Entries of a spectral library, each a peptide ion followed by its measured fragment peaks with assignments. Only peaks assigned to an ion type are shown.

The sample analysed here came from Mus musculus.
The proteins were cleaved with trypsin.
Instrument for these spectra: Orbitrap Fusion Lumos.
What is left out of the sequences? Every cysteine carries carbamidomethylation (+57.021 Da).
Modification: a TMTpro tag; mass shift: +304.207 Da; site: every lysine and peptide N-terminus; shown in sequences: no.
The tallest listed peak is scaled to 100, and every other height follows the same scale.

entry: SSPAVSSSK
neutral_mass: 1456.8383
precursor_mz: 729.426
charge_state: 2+
masses: [256.1286,305.2143,364.2511,392.2460,451.2827,451.3192,461.2664,479.2778,538.3536,619.3741,647.3678,712.4148,718.4405,746.4357,811.4829,979.5740]
heights: [15.0,97.4,30.8,100.0,23.2,77.7,18.8,64.3,26.1,32.2,74.4,65.1,30.9,50.4,20.2,22.6]
ion: ["int. SPA","tag ion","a_1","b_1","a_2","y_1","b_2-H2O","b_2","y_2","a_4","b_4","y_4","a_5","b_5","y_5","y_7"]
Conf.: 0.99

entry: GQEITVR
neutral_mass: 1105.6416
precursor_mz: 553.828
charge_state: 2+
masses: [112.0867,158.0921,175.1186,257.1605,274.1874,305.2142,358.2079,362.2360,375.2344,488.3185,490.2939,591.3414,599.3456,619.3364,732.4199,815.4606,833.4651]
heights: [6.2,23.9,100.0,13.1,13.8,12.3,6.2,11.3,10.6,32.9,27.7,10.7,4.6,54.3,9.4,6.1,5.8]
ion: ["immonium R-NH3","y_1-NH3","y_1","y_2-NH3","y_2","tag ion","y_3-NH3","b_1","y_3","y_4","b_2","a_3","y_5-H2O","b_3","b_4","b_5-H2O","b_5"]
Conf.: 0.99

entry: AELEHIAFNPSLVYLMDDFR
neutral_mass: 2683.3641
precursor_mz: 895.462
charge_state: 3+
masses: [110.0711,120.0806,136.0755,158.0922,175.1188,280.1652,298.1760,305.2142,322.1872,376.2512,437.2142,505.2939,618.3779,683.2812,719.4255,747.4202,796.3648,856.4839,884.4792,959.4279,997.5629,1058.4950,1068.6000,1171.5789,1258.6101,1329.7100,1355.6637,1469.7063,1616.7721,1687.8083]
heights: [46.1,7.0,12.5,6.9,22.2,3.7,3.5,6.9,46.9,4.7,10.5,16.5,20.0,3.9,8.2,94.6,4.5,13.5,100.0,10.0,15.0,9.1,17.0,5.6,8.5,8.1,31.0,6.2,9.5,10.8]
ion: ["immonium H","immonium F","immonium Y","y_1-NH3","y_1","int. PSL-H2O","int. PSL","tag ion","y_2","b_1","y_3","b_2","b_3","y_5","a_4","b_4","y_6","a_5","b_5","y_7","b_6","y_8","b_7","y_9","y_10","b_9","y_11","y_12","y_13","y_14"]
Conf.: 0.99